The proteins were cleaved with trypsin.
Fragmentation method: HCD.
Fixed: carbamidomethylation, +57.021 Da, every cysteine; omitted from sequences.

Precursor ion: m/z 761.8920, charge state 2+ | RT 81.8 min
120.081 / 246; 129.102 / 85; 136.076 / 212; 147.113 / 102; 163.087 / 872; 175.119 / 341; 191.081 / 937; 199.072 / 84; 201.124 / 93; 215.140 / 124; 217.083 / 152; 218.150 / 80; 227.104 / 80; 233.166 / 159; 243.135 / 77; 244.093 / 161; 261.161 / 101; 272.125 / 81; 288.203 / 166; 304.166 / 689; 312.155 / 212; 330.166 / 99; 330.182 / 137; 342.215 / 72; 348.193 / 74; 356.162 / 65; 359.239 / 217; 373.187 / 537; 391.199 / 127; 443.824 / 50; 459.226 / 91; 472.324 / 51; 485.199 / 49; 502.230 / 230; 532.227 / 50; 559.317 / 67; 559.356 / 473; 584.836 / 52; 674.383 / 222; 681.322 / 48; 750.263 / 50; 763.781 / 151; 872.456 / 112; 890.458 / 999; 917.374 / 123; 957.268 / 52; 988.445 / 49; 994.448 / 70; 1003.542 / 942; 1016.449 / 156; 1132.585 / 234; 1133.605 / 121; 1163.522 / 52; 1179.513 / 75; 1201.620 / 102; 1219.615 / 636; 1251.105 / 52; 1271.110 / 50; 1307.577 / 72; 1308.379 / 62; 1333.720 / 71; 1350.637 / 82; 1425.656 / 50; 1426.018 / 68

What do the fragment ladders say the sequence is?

A precursor at m/z 761.8920 with charge 2+ means a neutral mass of 1521.769 Da.

Series: y; read from: C-terminus; start: water plus a proton (19.018):
y1 175.119: +156.101 = R
y2 288.203: +113.084 = L/I
y3 359.239: +71.036 = A
y4 472.324: +113.085 = L/I
y5 559.356: +87.032 = S
y6 674.383: +115.027 = D
y8 890.458: +216.075 = possibly D + T, or E + S
y9 1003.542: +113.084 = L/I
y10 1132.585: +129.043 = E
y11 1219.615: +87.030 = S
Remaining mass between the last y ion and MH+: 303.16 = possibly F + R

For the b series, read from the N-terminus and start from a proton (1.007):
b1 191.081: +190.074 = F with the terminal +43.01
b2 304.166: +113.085 = L/I
b3 391.199: +87.033 = S

Together the steps give [Carbamyl]-FLSEL[216.075]DSLALR, with each open stretch written as its mass. Any L could be I.

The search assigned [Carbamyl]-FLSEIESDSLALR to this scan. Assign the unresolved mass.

Gap 216.075 -> ES (216.075)
Peptide mass: 1521.767 Da (calculated).

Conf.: firm
Annotated peaks:
* 890.46 = y(8)+
* 1003.54 = y(9)+
* 191.08 = b(1)+
* 163.09 = a(1)+
* 304.17 = b(2)+
* 1219.62 = y(11)+
* 373.19 = b(3)-H2O+
* 559.36 = y(5)+
* 175.12 = y(1)+
* 120.08 = imm. F
* 1132.59 = y(10)+
* 502.23 = b(4)-H2O+
* 674.38 = y(6)+
* 359.24 = y(3)+
* 312.16 = internal-LSE-H2O
* 288.20 = y(2)+
* 217.08 = internal-SE
* 391.20 = b(3)+
* 215.14 = internal-EI-CO
* 330.17 = internal-LSE
* 201.12 = internal-LS
* 199.07 = internal-SE-H2O
* 243.14 = internal-EI
* 342.22 = y(3)-NH3+
* 472.32 = y(4)+